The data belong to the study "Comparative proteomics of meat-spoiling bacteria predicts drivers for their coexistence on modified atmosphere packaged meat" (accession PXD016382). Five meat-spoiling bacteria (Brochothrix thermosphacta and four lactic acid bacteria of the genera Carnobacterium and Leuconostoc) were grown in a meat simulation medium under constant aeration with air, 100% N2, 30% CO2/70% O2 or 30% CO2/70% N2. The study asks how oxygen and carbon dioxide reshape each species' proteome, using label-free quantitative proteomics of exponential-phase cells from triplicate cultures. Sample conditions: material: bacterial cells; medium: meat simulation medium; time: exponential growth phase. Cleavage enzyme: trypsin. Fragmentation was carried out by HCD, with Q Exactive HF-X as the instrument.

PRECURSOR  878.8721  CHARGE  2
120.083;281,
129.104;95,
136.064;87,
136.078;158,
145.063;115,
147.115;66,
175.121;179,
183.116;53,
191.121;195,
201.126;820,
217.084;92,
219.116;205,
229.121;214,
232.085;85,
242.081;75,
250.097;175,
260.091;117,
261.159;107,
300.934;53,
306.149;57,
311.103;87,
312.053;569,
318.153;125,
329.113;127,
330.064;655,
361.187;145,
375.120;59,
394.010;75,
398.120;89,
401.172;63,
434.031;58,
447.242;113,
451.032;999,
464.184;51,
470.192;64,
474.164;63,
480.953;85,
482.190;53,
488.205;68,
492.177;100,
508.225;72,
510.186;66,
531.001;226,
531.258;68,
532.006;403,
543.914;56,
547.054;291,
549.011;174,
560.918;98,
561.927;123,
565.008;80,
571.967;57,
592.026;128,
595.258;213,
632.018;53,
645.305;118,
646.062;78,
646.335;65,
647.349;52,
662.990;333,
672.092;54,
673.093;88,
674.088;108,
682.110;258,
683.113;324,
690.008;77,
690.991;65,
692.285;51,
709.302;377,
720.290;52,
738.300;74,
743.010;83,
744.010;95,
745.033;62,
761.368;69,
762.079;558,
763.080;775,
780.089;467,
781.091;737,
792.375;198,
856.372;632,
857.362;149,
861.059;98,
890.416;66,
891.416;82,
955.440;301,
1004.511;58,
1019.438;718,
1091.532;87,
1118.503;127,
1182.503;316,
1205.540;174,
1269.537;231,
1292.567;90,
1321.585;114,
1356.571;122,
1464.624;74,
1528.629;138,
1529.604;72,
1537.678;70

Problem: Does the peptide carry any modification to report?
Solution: Yes. To report: deamidation on N3 and oxidation on M12.

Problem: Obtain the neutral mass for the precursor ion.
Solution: By the relation M = (m/z − 1.00728) × 2, M is 1755.730 Da.

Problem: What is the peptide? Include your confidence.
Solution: DLN[Deamidated]GSSYYFNSM[Oxidation]GER
Assignment confidence: 98%

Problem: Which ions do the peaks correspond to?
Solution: 201.126 (a2), 1019.438 (y8), 856.372 (y7), 709.302 (y6), 1182.503 (y9), 955.440 (y8-CH4SO), 120.083 (imm. F), 1269.537 (y10), 229.121 (b2), 595.258 (y5), 792.375 (y7-CH4SO), 175.121 (y1), 1205.540 (y10-CH4SO), 136.078 (imm. Y), 361.187 (y3), 1528.629 (y13), 1118.503 (y9-CH4SO), 1356.571 (y11), 645.305 (y6-CH4SO), 260.091 (N[Deamidated]GS internal), 1292.567 (y11-CH4SO), 242.081 (N[Deamidated]GS-H2O internal), 1464.624 (y13-CH4SO), 738.300 (b7), 508.225 (y4), 488.205 (b5), 531.258 (y5-CH4SO), 470.192 (b5-H2O), 401.172 (b4), 720.290 (b7-H2O)

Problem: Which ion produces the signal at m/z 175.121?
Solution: m/z 175.121 corresponds to y1, i.e. the last residue (R), charge 1+.